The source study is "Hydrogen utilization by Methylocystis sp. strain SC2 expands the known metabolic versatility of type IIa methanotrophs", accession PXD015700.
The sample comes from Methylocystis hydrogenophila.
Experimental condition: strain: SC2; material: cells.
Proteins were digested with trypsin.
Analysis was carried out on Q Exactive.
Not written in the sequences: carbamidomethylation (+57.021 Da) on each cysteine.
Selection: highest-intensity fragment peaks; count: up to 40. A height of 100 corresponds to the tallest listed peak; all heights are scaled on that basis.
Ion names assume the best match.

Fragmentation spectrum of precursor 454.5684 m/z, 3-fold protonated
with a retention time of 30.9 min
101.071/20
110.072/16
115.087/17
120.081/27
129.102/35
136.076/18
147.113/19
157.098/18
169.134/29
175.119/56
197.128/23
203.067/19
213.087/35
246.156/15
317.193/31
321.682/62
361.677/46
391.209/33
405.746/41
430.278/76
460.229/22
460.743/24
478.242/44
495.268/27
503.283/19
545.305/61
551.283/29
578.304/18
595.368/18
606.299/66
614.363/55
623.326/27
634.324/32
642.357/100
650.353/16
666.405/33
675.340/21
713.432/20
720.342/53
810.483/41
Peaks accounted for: imm Q at 101.071, imm F at 120.081, y1 at 175.119, int PD at 213.087, y2 at 246.156, y3 at 317.193, y6^2+ at 321.682, b3 at 391.209, y4 at 430.278, b4-H2O at 460.229, b4 at 478.242, y5 at 545.305, a5 at 578.304, b5 at 606.299, y6 at 642.357, b6 at 720.342
Shortlist:
  RSFSQNPDLAAR: 99%
Molecular formula: C57H92N20O19
Calculated monoisotopic mass: 1360.6848 Da
Mass error: -1.0 ppm
Intensity explained: 53%
Cleavages seen: 9 of 11